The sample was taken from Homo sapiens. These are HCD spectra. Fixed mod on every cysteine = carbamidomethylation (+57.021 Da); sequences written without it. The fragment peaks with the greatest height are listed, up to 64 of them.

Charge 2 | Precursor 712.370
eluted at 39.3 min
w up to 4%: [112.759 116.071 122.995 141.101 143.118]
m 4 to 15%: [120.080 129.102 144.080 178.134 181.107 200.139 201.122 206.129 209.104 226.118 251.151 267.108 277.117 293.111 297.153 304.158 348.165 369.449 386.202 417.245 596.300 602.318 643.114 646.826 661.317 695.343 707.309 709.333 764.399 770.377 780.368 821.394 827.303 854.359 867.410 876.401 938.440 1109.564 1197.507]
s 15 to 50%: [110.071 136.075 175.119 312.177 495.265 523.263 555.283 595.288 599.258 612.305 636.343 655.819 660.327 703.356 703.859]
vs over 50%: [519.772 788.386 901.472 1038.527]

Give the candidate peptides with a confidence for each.
LSNAHIQNELER 99%

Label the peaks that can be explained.
Imm-H	110.071
y1	175.119
int(AH-28)	181.107
b2	201.122
int(AH)	209.104
int(HI)	251.151
b3-18	297.153
y2	304.158
b4	386.202
y3	417.245
a5	495.265
y8^2+	519.772
b5	523.263
y9^2+	555.283
y10^2+	612.305
b6	636.343
y11-18^2+	646.826
y11^2+	655.819
y5	660.327
parent-18^2+	703.356
parent-17^2+	703.859
b7	764.399
y6-18	770.377
y6	788.386
y7	901.472
y8	1038.527
y9	1109.564

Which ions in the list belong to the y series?
y1, y2, y3, y5, y6, y7, y8, y9, y10 and y11.

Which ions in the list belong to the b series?
b2, b4, b5, b6 and b7.